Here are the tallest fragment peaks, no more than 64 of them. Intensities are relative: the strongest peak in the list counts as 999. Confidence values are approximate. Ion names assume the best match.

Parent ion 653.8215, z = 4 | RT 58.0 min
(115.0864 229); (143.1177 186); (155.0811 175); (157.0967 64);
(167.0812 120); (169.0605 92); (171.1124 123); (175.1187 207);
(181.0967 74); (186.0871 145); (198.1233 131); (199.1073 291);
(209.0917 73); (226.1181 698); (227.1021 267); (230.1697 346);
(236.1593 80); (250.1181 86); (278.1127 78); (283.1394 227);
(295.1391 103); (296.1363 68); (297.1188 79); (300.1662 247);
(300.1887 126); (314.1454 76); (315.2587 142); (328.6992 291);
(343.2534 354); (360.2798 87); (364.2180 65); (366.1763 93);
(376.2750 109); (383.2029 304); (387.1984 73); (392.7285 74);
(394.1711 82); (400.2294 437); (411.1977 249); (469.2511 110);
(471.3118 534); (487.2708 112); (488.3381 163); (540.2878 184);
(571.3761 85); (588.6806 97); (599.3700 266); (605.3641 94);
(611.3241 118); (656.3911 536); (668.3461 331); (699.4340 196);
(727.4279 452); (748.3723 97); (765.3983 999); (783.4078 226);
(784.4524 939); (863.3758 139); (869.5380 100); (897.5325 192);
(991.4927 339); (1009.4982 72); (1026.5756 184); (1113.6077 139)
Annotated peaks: y8-H3PO4 = 765.40 | b6 = 784.45 | int. PQ = 226.12 | b4 = 656.39 | b2 = 471.31 | b5 = 727.43 | y3 = 400.23 | b1 = 343.25 | cleaved tag = 230.17 | y10-H3PO4 = 991.49 | y7-H3PO4 = 668.35 | y3-NH3 = 383.20 | int. PE-CO = 199.11 | int. PE = 227.10 | b3 = 599.37 | int. PQGQ = 411.20 | int. PQG = 283.14 | y1 = 175.12 | a5 = 699.43 | b7 = 897.53 | int. GL-CO = 143.12 | y5-H3PO4 = 540.29 | b8 = 1026.58 | int. PG = 155.08 | int. QG = 186.09 | a1 = 315.26 | y8 = 863.38 | b9 = 1113.61 | int. PQ-CO = 198.12 | int. GL = 171.11 | y6-H3PO4 = 611.32 | y4-H3PO4 = 469.25 | a7 = 869.54 | a3 = 571.38 | int. QQG = 314.15 | int. PE-H2O = 209.09
Possible peptides:
  (+229.16)-LQQGAGLESPQGQPEPGAAS(+79.97)PQR (confident, 99%)
Elemental formula: C104[13C]4H176N32[15N]O40P | Calculated monoisotopic mass: 2611.2594 Da | Precursor mass error: -1.0 ppm | Intensity explained: 76% | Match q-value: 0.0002 | From protein: Coiled-coil domain-containing protein 86 (CCDC86, Q9H6F5) | Residues: 72-94 | Organism: Homo sapiens | Residues the ladder does not order: P10-E15, P16-S20, P21-Q22

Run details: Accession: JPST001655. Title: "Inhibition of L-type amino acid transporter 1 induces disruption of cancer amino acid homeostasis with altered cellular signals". Sample organism: Homo sapiens. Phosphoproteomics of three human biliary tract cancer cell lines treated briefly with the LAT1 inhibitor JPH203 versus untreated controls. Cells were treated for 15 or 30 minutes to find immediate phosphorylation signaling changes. The sample: material: biliary tract cancer cells; strain: KKU-100; time: 15 min; extract: Fe(III)-IMAC phosphopeptide enrichment. Proteins were subjected to digestion with trypsin. The mass spectrometer used for acquisition was Q Exactive.